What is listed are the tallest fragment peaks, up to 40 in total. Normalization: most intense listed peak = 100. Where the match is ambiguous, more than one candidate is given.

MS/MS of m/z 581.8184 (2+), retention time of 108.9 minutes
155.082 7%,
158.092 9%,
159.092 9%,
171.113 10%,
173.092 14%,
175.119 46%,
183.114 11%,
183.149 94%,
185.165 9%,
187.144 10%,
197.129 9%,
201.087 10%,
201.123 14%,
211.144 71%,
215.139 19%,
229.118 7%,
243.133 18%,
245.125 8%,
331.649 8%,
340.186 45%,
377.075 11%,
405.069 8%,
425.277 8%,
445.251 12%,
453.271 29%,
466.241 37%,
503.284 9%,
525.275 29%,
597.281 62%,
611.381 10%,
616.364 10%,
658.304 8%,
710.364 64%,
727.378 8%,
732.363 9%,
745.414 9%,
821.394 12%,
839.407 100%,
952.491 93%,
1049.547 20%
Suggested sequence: LPLEIMGFSR
Posterior probability: 0.99
Modifications: none; Species: Ruegeria pomeroyi; Observed mass: 1161.622 Da
Ions assigned: {"y1-17": 158.092, "y1": 175.119, "a2": 183.149, "b2": 211.144, "internal LE-28": 215.139, "internal LE": 243.133, "y2-17": 245.125, "internal PLE": 340.186, "a4": 425.277, "b4": 453.271, "y4": 466.241, "y9(2+)": 525.275, "y5": 597.281, "y6": 710.364, "y7-18": 821.394, "y7": 839.407, "y8": 952.491, "y9": 1049.547}

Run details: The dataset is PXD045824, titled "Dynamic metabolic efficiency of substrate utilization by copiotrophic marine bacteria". The study's record names Alteromonas macleodii and Ruegeria pomeroyi DSS-3. Sample details: strain: DSS-3; material: cells; medium: glucose + acetate. Digestion enzyme: trypsin. Instrument: Orbitrap Fusion.